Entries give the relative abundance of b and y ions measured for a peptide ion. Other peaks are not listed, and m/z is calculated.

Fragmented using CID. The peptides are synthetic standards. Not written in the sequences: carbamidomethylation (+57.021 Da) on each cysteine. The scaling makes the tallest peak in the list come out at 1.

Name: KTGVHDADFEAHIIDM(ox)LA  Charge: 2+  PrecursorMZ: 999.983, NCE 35
350.174(0.03) <y3>
386.240(0.02) <b4>
465.201(0.02) <y4>
514.758(0.01) <y9²⁺>
523.299(0.03) <b5>
578.285(0.04) <y5>
638.326(0.11) <b6>
645.805(0.03) <y11²⁺>
654.802(0.12) <b12²⁺>
691.370(0.04) <y6>
709.363(0.03) <b7>
711.344(0.19) <b13²⁺>
767.886(0.21) <b14²⁺>
807.367(0.04) <y14²⁺>
824.390(0.20) <b8>
825.400(0.55) <b15²⁺>
828.428(0.11) <y7>
856.901(0.01) <y15²⁺>
885.412(0.07) <y16²⁺>
899.466(0.54) <y8>
935.936(0.20) <y17²⁺>
955.459(1.00) <b17²⁺>
971.458(0.07) <b9>
1028.508(0.03) <y9>
1100.501(0.13) <b10>
1171.538(0.16) <b11>
1175.577(0.13) <y10>
1290.604(0.04) <y11>
1308.597(0.12) <b12>
1361.641(0.10) <y12>
1421.681(0.22) <b13>
1476.667(0.03) <y13>
1534.765(0.11) <b14>
1613.726(0.04) <y14>
1649.792(0.08) <b15>

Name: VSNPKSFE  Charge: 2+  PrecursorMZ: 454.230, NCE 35
148.060(0.12) <y1>
187.108(0.32) <b2>
255.632(0.01) <y4²⁺>
295.129(0.05) <y2>
301.151(0.13) <b3>
304.158(0.02) <y5²⁺>
361.179(0.32) <y6²⁺>
380.703(0.03) <b7²⁺>
382.161(0.03) <y3>
398.203(0.04) <b4>
404.695(0.05) <y7²⁺>
510.256(0.04) <y4>
526.298(0.03) <b5>
607.309(1.00) <y5>
613.330(0.05) <b6>
721.352(0.95) <y6>
760.399(0.34) <b7>
808.384(0.24) <y7>

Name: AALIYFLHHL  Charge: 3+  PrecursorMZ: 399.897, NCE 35
143.081(0.08) <b2>
256.166(0.03) <b3>
333.690(0.01) <y5²⁺>
369.250(0.01) <b4>
415.221(0.11) <y6²⁺>
471.763(0.32) <y7²⁺>
519.304(0.02) <y4>
528.305(1.00) <y8²⁺>
563.824(0.18) <y9²⁺>
666.372(0.01) <y5>
829.436(0.03) <y6>

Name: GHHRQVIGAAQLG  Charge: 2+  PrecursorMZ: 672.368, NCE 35
195.088(0.01) <b2>
317.182(0.02) <y3>
388.219(0.03) <y4>
414.733(0.02) <b7²⁺>
443.244(0.02) <b8²⁺>
459.256(0.01) <y5>
478.762(0.11) <b9²⁺>
488.248(0.02) <b4>
514.281(0.18) <b10²⁺>
516.278(0.05) <y6>
575.328(0.15) <y11²⁺>
578.310(1.00) <b11²⁺>
616.306(0.03) <b5>
629.362(0.09) <y7>
634.852(0.88) <b12²⁺>
715.375(0.13) <b6>
828.459(0.34) <b7>
856.489(0.01) <y9>
885.480(0.05) <b8>
956.517(0.17) <b9>
1012.590(0.05) <y10>
1027.554(0.14) <b10>
1149.649(0.09) <y11>
1155.613(0.01) <b11>

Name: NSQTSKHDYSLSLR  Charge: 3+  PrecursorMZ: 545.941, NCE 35
175.119(0.07) <y1>
202.082(0.13) <b2>
244.663(0.04) <y4²⁺>
288.203(0.04) <y2>
330.141(0.11) <b3>
369.711(0.07) <y6²⁺>
375.235(0.36) <y3>
392.191(0.18) <b7²⁺>
427.224(0.04) <y7²⁺>
431.188(0.11) <b4>
449.704(0.67) <b8²⁺>
488.319(0.51) <y4>
495.754(0.53) <y8²⁺>
518.221(0.16) <b5>
531.236(0.38) <b9²⁺>
559.801(0.11) <y9²⁺>
574.752(0.16) <b10²⁺>
575.351(1.00) <y5>
603.317(0.49) <y10²⁺>
631.294(0.13) <b11²⁺>
653.841(1.00) <y11²⁺>
674.810(0.04) <b12²⁺>
717.870(0.49) <y12²⁺>
731.352(0.16) <b13²⁺>
738.414(0.67) <y6>
761.386(0.49) <y13²⁺>
783.374(0.16) <b7>
853.441(0.40) <y7>
990.500(0.16) <y8>

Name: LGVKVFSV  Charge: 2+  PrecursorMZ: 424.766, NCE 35
171.113(0.25) <b2>
205.118(0.45) <y2>
270.181(0.11) <b3>
339.713(0.09) <y6²⁺>
352.187(0.20) <y3>
366.226(0.22) <b7²⁺>
398.276(0.10) <b4>
451.255(0.05) <y4>
497.345(0.19) <b5>
579.350(0.45) <y5>
644.413(0.75) <b6>
678.419(0.65) <y6>
731.445(1.00) <b7>
735.440(0.52) <y7>

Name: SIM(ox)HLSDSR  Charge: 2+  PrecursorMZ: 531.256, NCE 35
175.119(0.04) <y1>
201.123(0.03) <b2>
232.609(0.01) <y4²⁺>
262.151(1.00) <y2>
289.151(0.01) <y5²⁺>
348.159(0.03) <b3>
357.680(0.04) <y6²⁺>
377.178(0.04) <y3>
400.684(0.01) <b7²⁺>
431.198(0.55) <y7²⁺>
444.200(0.01) <b8²⁺>
464.210(0.24) <y4>
485.218(0.10) <b4>
487.740(0.04) <y8²⁺>
577.294(0.18) <y5>
598.302(0.19) <b5>
685.334(0.04) <b6>
714.353(0.33) <y6>
800.361(1.00) <b7>
861.388(0.11) <y7>
887.393(0.02) <b8>

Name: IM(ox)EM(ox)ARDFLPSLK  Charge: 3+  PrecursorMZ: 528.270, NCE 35
261.127(0.06) <b2>
382.675(0.02) <b6²⁺>
390.169(0.02) <b3>
440.189(0.03) <b7²⁺>
444.282(0.11) <y4>
488.285(0.03) <y8²⁺>
513.723(0.04) <b8²⁺>
557.366(0.02) <y5>
570.265(0.04) <b9²⁺>
597.321(0.08) <y10²⁺>
618.791(0.02) <b10²⁺>
661.842(1.00) <y11²⁺>
662.307(0.42) <b11²⁺>
704.434(0.05) <y6>
735.360(0.75) <y12²⁺>
819.461(0.02) <y7>
879.370(0.01) <b7>
1026.438(0.02) <b8>
1139.522(0.04) <b9>

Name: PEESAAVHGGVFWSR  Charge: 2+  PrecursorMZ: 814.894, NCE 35
262.151(0.02) <y2>
356.145(0.21) <b3>
443.177(0.06) <b4>
448.230(0.06) <y3>
468.215(0.02) <b10²⁺>
473.238(0.04) <y8²⁺>
514.214(0.04) <b5>
517.749(0.01) <b11²⁺>
522.772(0.02) <y9²⁺>
558.291(0.03) <y10²⁺>
585.251(0.18) <b6>
593.809(0.02) <y11²⁺>
595.299(0.16) <y4>
637.325(0.14) <y12²⁺>
684.320(0.21) <b7>
694.367(0.06) <y5>
701.847(0.32) <y13²⁺>
727.839(0.05) <b14²⁺>
751.389(0.22) <y6>
766.368(0.09) <y14²⁺>
808.410(0.48) <y7>
821.379(0.06) <b8>
878.400(0.08) <b9>
935.422(0.02) <b10>
945.469(1.00) <y8>
1034.490(0.14) <b11>
1044.537(0.34) <y9>
1115.574(0.28) <y10>
1181.559(0.08) <b12>
1186.612(0.07) <y11>
1273.644(0.08) <y12>
1367.638(0.06) <b13>
1402.686(0.02) <y13>
1454.670(0.03) <b14>

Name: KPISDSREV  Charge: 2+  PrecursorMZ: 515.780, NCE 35
226.155(0.14) <b2>
339.239(0.08) <b3>
392.719(0.06) <b7²⁺>
403.230(0.03) <y3>
426.271(0.04) <b4>
451.733(0.80) <y8²⁺>
457.241(0.27) <b8²⁺>
490.262(0.90) <y4>
541.298(0.43) <b5>
605.289(0.11) <y5>
692.321(0.75) <y6>
805.405(0.46) <y7>
902.458(1.00) <y8>

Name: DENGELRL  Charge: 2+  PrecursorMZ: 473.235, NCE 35
245.077(0.56) <b2>
288.203(0.28) <y2>
351.201(0.14) <y6²⁺>
359.120(0.14) <b3>
401.287(0.36) <y3>
407.688(0.60) <b7²⁺>
416.141(0.26) <b4>
530.330(0.13) <y4>
545.184(0.13) <b5>
587.351(0.44) <y5>
658.268(0.07) <b6>
701.394(1.00) <y6>
814.369(0.25) <b7>